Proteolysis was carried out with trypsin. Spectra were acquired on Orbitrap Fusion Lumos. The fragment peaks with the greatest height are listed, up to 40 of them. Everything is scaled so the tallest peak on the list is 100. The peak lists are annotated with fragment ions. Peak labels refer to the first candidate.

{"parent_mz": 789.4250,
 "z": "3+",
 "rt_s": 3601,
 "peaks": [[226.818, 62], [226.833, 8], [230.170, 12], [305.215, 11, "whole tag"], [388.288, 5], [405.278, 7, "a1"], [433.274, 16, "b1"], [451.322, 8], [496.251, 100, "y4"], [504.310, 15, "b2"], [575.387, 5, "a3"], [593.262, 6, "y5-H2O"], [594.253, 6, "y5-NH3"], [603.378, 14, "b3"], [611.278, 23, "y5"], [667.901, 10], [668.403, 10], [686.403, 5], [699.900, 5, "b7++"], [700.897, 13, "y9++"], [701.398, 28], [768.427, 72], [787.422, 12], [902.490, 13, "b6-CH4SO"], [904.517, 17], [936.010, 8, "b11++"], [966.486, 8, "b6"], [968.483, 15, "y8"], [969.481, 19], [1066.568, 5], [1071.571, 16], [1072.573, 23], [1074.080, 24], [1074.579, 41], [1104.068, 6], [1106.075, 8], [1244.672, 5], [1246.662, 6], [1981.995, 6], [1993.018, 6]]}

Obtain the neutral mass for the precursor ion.
2365.253 Da, obtained as 3 × (m/z − 1.00728).

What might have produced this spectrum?
[TMTpro]-QAVTM[Oxidation]DK[TMTpro]PFLN[Deamidated]AYSR
Certainty: near certain, 99%
Other candidates: none

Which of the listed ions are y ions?
y4, y5, y8 and y9.

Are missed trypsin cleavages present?
It has none.

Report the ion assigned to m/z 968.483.
At m/z 968.483 the ion is y8, which denotes the last 8 residues (PFLNAYSR), charge 1+.

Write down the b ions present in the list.
b1, b2, b3, b6, b7 and b11.